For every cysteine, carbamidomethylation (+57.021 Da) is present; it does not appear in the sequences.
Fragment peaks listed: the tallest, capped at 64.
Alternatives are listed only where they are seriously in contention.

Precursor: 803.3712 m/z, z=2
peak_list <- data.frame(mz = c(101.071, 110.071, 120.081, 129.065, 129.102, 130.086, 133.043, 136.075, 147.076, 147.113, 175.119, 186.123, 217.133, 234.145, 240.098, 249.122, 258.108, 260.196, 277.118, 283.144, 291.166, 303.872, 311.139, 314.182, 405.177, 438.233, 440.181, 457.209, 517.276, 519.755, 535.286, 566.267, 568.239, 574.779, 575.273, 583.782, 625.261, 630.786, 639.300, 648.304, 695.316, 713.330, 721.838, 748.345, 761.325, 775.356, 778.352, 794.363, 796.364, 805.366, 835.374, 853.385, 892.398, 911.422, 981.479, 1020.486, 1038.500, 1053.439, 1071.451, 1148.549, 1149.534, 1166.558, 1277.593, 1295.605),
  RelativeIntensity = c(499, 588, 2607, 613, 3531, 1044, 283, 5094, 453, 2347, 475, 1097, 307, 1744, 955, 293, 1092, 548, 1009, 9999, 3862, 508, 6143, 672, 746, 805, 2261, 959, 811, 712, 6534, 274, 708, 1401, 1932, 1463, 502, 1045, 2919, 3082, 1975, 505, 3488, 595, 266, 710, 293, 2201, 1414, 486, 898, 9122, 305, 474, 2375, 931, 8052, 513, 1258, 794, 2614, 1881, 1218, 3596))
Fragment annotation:
* 147.113 = y1
* 234.145 = y2
* 291.166 = y3
* 438.233 = y4
* 535.286 = y5
* 695.316 = y6
* 796.364 = y7
* 853.385 = y8
* 981.479 = y9
* 1038.500 = y10
* 519.755 = y10(2+)
* 1166.558 = y11
* 583.782 = y11(2+)
* 1295.605 = y12
* 648.304 = y12(2+)
* 721.838 = y13(2+)
* 311.139 = b2
* 440.181 = b3
* 568.239 = b4
* 625.261 = b5
* 911.422 = b8
* 1071.451 = b9
* 129.102 = y1-18
* 130.086 = y1-17
* 517.276 = y5-18
* 778.352 = y7-18
* 835.374 = y8-18
* 1020.486 = y10-18
* 1148.549 = y11-18
* 1149.534 = y11-17
* 574.779 = y11-18(2+)
* 575.273 = y11-17(2+)
* 1277.593 = y12-18
* 639.300 = y12-18(2+)
* 713.330 = y13-17(2+)
* 1053.439 = b9-18
* 283.144 = a2
* 794.363 = precursor-18(2+)
* 186.123 = int(GK)
* 240.098 = int(EQ-18)
* 249.122 = int(FE-28)
* 258.108 = int(EQ)
* 277.118 = int(FE)
* 314.182 = int(QGK)
* 405.177 = int(FEQ)
* 101.071 = imm(Q)
* 120.081 = imm(F)
* 133.043 = imm(C(cam))
* 136.075 = imm(Y)
Possible identities:
1) YFEQGKGTCPFGSK | 99%
Mods: only the fixed ones
Chemical formula: C72H104N18O22S
Monoisotopic mass: 1604.7293 Da
Matched intensity: 93%
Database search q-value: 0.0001
Protein: E3 ubiquitin-protein ligase makorin-2 (MKRN2, Q9H000)
Residues: 329-342
Taxon: Homo sapiens

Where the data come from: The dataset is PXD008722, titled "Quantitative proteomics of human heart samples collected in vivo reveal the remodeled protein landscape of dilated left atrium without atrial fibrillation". The sample comes from Homo sapiens. The sample: material: right atrium biopsy; clinical group: mitral valve regurgitation; fraction: 8. Protease for the digest: trypsin. Acquisition: HCD on Q Exactive.